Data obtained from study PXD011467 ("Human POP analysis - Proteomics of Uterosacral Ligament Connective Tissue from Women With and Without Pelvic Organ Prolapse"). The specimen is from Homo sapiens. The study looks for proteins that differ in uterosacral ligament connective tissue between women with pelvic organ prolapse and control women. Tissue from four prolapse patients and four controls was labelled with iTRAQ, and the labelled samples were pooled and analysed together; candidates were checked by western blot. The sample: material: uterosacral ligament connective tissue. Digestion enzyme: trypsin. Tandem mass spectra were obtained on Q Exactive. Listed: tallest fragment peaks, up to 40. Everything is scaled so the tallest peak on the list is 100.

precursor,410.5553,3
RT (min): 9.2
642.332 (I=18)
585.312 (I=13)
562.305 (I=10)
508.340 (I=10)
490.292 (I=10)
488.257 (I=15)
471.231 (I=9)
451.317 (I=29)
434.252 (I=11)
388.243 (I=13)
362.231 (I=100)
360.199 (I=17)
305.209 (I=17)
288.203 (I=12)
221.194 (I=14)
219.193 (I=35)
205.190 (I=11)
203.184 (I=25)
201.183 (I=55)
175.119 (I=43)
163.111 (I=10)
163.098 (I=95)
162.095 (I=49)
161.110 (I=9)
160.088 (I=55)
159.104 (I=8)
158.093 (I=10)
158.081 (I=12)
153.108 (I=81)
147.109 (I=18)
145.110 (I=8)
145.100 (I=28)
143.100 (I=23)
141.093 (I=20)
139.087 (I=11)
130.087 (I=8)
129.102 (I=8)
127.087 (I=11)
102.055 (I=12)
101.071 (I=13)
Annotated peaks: 175.119 -> y_1 +R | 360.199 -> y_3 +GQ | 488.257 -> y_4 +Q | 585.312 -> y_5 +P | 642.332 -> y_6 +G | 362.231 -> b_1 +[iTRAQ8plex]-G | 158.093 -> y_1-NH3 | 471.231 -> y_4-NH3 | 101.071 -> imm Q | 102.055 -> imm E
Interpretation: [iTRAQ8plex]-GPEGPQGQR
Chance of being right: 0.99
Alternative assignments: none
PTMs: an iTRAQ 8-plex tag on the N-terminus
Formula: C44[13C]7H84N17[15N]O17
Monoisotopic mass: 1228.6467 Da
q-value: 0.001
Taxon: Homo sapiens
Stretches of unproven order: P2-E3, G7-Q8